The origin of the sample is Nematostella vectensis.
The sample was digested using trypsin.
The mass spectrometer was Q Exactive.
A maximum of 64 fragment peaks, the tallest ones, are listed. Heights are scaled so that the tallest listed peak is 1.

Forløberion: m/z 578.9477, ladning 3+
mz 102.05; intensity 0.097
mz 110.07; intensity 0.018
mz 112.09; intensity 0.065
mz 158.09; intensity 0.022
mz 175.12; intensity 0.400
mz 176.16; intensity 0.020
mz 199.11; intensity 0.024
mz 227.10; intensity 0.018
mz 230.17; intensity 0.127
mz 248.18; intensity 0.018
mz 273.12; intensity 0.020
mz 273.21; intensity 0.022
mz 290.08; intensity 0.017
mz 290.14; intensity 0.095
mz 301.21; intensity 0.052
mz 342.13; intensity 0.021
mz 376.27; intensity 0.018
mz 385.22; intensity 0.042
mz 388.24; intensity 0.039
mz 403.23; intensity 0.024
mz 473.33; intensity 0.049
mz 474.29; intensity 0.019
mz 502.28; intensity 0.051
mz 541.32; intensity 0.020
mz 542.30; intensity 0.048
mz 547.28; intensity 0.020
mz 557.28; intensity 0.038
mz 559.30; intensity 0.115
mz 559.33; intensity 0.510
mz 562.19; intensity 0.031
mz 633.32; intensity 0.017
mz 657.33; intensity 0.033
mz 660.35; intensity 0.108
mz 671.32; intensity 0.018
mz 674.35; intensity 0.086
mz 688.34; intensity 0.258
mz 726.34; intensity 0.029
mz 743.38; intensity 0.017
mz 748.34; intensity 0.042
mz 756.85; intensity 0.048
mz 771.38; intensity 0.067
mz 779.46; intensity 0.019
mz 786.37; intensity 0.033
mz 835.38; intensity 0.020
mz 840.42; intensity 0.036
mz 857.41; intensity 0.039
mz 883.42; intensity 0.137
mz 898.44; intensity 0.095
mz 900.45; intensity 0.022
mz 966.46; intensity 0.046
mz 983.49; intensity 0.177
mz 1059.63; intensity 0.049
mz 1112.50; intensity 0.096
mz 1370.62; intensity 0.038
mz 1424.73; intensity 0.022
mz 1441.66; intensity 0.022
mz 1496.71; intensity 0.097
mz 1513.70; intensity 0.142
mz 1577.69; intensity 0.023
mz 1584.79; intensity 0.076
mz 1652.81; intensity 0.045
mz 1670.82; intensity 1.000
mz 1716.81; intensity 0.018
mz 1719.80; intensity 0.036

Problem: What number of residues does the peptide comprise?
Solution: It has 13 residues.

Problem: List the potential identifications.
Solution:
#1 (tmt)-ASNGEM(ox)PEDLRDR [99%]

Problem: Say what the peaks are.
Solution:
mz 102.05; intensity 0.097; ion E immonium
mz 110.07; intensity 0.018; ion unassigned
mz 112.09; intensity 0.065; ion R-NH3 immonium
mz 158.09; intensity 0.022; ion y1-NH3
mz 175.12; intensity 0.400; ion y1
mz 176.16; intensity 0.020; ion unassigned
mz 199.11; intensity 0.024; ion unassigned
mz 227.10; intensity 0.018; ion unassigned
mz 230.17; intensity 0.127; ion tag ion
mz 248.18; intensity 0.018; ion unassigned
mz 273.12; intensity 0.020; ion y2-NH3
mz 273.21; intensity 0.022; ion a1
mz 290.08; intensity 0.017; ion unassigned
mz 290.14; intensity 0.095; ion y2
mz 301.21; intensity 0.052; ion b1
mz 342.13; intensity 0.021; ion internal PED
mz 376.27; intensity 0.018; ion unassigned
mz 385.22; intensity 0.042; ion internal DLR
mz 388.24; intensity 0.039; ion b2
mz 403.23; intensity 0.024; ion unassigned
mz 473.33; intensity 0.049; ion unassigned
mz 474.29; intensity 0.019; ion a3
mz 502.28; intensity 0.051; ion b3
mz 541.32; intensity 0.020; ion y4-H2O
mz 542.30; intensity 0.048; ion y4-NH3
mz 547.28; intensity 0.020; ion unassigned
mz 557.28; intensity 0.038; ion unassigned
mz 559.30; intensity 0.115; ion b4
mz 559.33; intensity 0.510; ion y4
mz 562.19; intensity 0.031; ion unassigned
mz 633.32; intensity 0.017; ion unassigned
mz 657.33; intensity 0.033; ion y5-NH3
mz 660.35; intensity 0.108; ion a5
mz 671.32; intensity 0.018; ion b5-NH3
mz 674.35; intensity 0.086; ion y5
mz 688.34; intensity 0.258; ion b5
mz 726.34; intensity 0.029; ion internal PEDLRD
mz 743.38; intensity 0.017; ion unassigned
mz 748.34; intensity 0.042; ion unassigned
mz 756.85; intensity 0.048; ion unassigned
mz 771.38; intensity 0.067; ion b6-CH4SO
mz 779.46; intensity 0.019; ion unassigned
mz 786.37; intensity 0.033; ion y6-NH3
mz 835.38; intensity 0.020; ion b6
mz 840.42; intensity 0.036; ion unassigned
mz 857.41; intensity 0.039; ion unassigned
mz 883.42; intensity 0.137; ion y7-NH3
mz 898.44; intensity 0.095; ion unassigned
mz 900.45; intensity 0.022; ion y7
mz 966.46; intensity 0.046; ion unassigned
mz 983.49; intensity 0.177; ion y8-CH4SO
mz 1059.63; intensity 0.049; ion unassigned
mz 1112.50; intensity 0.096; ion b9-CH4SO
mz 1370.62; intensity 0.038; ion y12-CH4SO
mz 1424.73; intensity 0.022; ion unassigned
mz 1441.66; intensity 0.022; ion unassigned
mz 1496.71; intensity 0.097; ion b12-CH4SO
mz 1513.70; intensity 0.142; ion unassigned
mz 1577.69; intensity 0.023; ion unassigned
mz 1584.79; intensity 0.076; ion unassigned
mz 1652.81; intensity 0.045; ion unassigned
mz 1670.82; intensity 1.000; ion unassigned
mz 1716.81; intensity 0.018; ion unassigned
mz 1719.80; intensity 0.036; ion unassigned

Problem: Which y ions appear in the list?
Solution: y1, y2, y4, y5 and y7.

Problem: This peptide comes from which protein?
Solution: VWFA domain-containing protein (NEMVEDRAFT_v1g207953, A7S7E3), residues 2924 to 2936.

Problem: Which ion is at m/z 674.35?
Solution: The ion at m/z 674.35 is y5, corresponding to the last 5 residues (DLRDR), charge 1+.